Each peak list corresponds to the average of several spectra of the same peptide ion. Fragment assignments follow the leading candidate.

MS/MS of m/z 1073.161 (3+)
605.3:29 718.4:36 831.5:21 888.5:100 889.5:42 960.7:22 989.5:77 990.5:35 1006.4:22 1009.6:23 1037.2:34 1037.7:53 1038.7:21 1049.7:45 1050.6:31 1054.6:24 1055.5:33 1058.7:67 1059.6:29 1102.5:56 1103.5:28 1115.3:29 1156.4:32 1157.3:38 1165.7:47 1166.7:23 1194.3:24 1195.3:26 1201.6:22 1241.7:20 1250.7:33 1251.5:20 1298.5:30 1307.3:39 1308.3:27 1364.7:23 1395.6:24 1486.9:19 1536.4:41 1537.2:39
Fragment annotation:
m/z 605.3: y5
m/z 718.4: y6
m/z 831.5: y7
m/z 888.5: y8
m/z 889.5: y8 13C
m/z 989.5: y9
m/z 990.5: y9 13C
m/z 1058.7: b18^2+
m/z 1102.5: y10
m/z 1103.5: y10 13C
m/z 1115.3: b19^2+
m/z 1165.7: b20^2+
m/z 1194.3: b21^2+
m/z 1201.6: y11 or y21^2+
m/z 1241.7: b22-H2O^2+
m/z 1250.7: b22^2+
m/z 1307.3: b23^2+
m/z 1364.7: b24^2+
m/z 1395.6: b12
m/z 1486.9: b26^2+
m/z 1536.4: b27^2+
Top hit: ISNDC(+57.02)PEHLESIDSMC(+57.02)QVLTGLIDDEVK
Confidence in the match: good, 90%
Elemental formula: C133H217N35O51S3
Calculated mass: 3216.4625 Da
Intensity explained: 59%
Backbone bonds with an ion: 10 of 27

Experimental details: The biological source of the sample is Rattus norvegicus. The method of fragmentation was CID. Low-resolution MS/MS; allow 0.5 m/z on fragment masses.